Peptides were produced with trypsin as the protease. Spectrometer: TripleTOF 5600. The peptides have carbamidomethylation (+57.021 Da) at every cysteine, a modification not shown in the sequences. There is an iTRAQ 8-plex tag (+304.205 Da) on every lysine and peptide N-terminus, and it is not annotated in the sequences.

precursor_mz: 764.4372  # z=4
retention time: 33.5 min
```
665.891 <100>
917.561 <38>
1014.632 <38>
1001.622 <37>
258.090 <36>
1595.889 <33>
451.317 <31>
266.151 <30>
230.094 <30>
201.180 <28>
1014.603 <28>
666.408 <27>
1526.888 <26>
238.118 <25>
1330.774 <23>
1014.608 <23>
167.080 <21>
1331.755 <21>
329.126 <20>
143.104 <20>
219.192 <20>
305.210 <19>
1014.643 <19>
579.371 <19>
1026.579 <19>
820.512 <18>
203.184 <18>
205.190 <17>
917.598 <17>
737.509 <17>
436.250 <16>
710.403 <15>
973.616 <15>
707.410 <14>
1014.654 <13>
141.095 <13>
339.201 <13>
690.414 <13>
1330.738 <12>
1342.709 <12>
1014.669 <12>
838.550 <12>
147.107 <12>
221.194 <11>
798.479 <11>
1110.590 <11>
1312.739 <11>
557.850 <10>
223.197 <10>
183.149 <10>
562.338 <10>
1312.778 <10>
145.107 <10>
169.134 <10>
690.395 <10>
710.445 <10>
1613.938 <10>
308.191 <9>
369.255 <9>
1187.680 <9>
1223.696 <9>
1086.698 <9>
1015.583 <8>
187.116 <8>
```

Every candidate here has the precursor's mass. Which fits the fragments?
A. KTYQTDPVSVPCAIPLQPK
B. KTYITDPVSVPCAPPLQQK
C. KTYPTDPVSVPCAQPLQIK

Best fit: B
Count the b and y ions that match: 5 for A, 14 for B and 5 for C.

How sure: 0.99
Fragment assignments: 451.317 y1+, 579.371 y2+, 820.512 y4+, 917.561 y5+, 1014.632 y6+, 1342.709 y9+, 737.509 b1+, 369.255 b1++, 838.550 b2+, 1001.622 b3+, 557.850 b4++, 1330.774 b6+, 665.891 b6++, 1526.888 b8+, 1613.938 b9+, 562.338 y2-NH3+, 690.414 y3-NH3+, 1312.778 b6-H2O+, 1595.889 b9-H2O+, 798.479 b9-H2O++, 973.616 a3+, 329.126 int PCA, 339.201 int PLQ, 436.250 int PPLQ, 305.210 tag ion